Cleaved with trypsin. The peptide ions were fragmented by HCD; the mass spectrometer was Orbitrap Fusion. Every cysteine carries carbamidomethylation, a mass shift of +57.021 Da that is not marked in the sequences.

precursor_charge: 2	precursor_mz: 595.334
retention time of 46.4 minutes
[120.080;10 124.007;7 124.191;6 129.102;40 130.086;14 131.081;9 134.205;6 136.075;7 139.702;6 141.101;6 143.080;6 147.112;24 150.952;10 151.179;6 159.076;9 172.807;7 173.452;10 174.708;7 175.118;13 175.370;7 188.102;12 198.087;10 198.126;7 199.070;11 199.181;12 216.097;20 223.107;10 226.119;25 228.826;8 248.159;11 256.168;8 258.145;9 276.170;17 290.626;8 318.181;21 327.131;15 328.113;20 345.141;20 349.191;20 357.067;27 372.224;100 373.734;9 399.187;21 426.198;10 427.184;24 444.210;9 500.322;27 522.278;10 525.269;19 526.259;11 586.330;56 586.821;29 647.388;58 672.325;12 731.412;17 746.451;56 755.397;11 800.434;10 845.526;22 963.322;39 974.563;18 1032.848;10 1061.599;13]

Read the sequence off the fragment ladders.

The neutral mass is 1188.653 Da for the 2+ precursor at m/z 595.334.

y ladder as read from the C-terminus, with water plus a proton (19.018) as the base:
y1 147.112: +128.094 = K
y3 372.224: +225.112 = possibly P + Q (order not shown)
y4 500.322: +128.098 = K
y5 647.388: +147.066 = F
y6 746.451: +99.063 = V
y7 845.526: +99.075 = V
y8 974.563: +129.037 = E
y9 1061.599: +87.036 = S
Subtracting the last y ion from MH+: 128.06 = Q

b series | from N-terminus | start H+ (1.007):
b2 216.097: +215.090 = possibly N + T, or Q + S (order not shown)
b3 345.141: +129.044 = E
b4 444.210: +99.069 = V

Sequence with mass gaps: QSEVVFK<225.112>K.

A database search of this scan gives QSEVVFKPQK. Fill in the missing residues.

PQ weighs 225.111, for the gap of 225.112.
Total: 1188.650 Da calculated, 1188.653 Da from the precursor.

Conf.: high
Ions assigned: immonium F = 120.08, y1-H2O = 129.10, y1-NH3 = 130.09, y1 = 147.11, a2 = 188.10, b2-H2O = 198.09, int. PQ-CO = 198.13, b2-NH3 = 199.07, b2 = 216.10, int. PQ = 226.12, y2-NH3 = 258.15, int. FK = 276.17, b3-H2O = 327.13, b3-NH3 = 328.11, b3 = 345.14, y3 = 372.22, y6^2 = 373.73, b4-H2O = 426.20, b4-NH3 = 427.18, b4 = 444.21, y4 = 500.32, b9^2 = 522.28, b5-H2O = 525.27, b5-NH3 = 526.26, precursor-H2O^2 = 586.33, precursor-NH3^2 = 586.82, y5 = 647.39, b6-H2O = 672.33, y6 = 746.45, b7-H2O = 800.43, y7 = 845.53, y8 = 974.56, y9 = 1061.60